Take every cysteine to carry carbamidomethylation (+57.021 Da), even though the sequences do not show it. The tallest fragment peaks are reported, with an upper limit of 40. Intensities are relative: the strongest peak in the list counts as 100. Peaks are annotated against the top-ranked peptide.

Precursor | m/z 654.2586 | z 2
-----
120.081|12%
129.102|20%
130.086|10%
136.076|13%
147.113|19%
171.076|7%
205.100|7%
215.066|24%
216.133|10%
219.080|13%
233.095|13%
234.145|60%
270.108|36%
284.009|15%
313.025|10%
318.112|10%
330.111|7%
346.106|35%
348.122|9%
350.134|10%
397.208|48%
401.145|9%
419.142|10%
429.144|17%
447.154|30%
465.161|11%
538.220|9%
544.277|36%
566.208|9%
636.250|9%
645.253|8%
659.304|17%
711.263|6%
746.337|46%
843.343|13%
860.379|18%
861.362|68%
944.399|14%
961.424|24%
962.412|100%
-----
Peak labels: y1 at 147.11, y2 at 234.15, y3 at 397.21, y4 at 544.28, y5 at 659.30, y6 at 746.34, y7 at 860.38, y8 at 961.42, y1-18 at 129.10, y1-17 at 130.09, y2-18 at 216.13, y8-17 at 944.40, y9-17^2 at 538.22, precursor-18^2 at 645.25, int(MT-28) at 205.10, int(MT) at 233.10, int(DMT-18) at 330.11, int(DMT) at 348.12, int(SDF) at 350.13, immonium F at 120.08, immonium Y at 136.08
Candidates:
- (carb)-GDMTNSDFYSK, 0.90
Modifications: carbamylation on the N-terminus; Monoisotopic mass: 1306.5136 Da; Precursor error: -8.4 ppm; Share of listed intensity explained: 49%; Cleavages seen: 8 of 10; Protein: Plasma membrane calcium-transporting ATPase 2 (ATP2B2, Q01814); Location: 2-12; Species: Homo sapiens; Observed mass: 1306.503 Da

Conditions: Origin (species): Homo sapiens. Cleaved with trypsin. The data were collected using HCD fragmentation.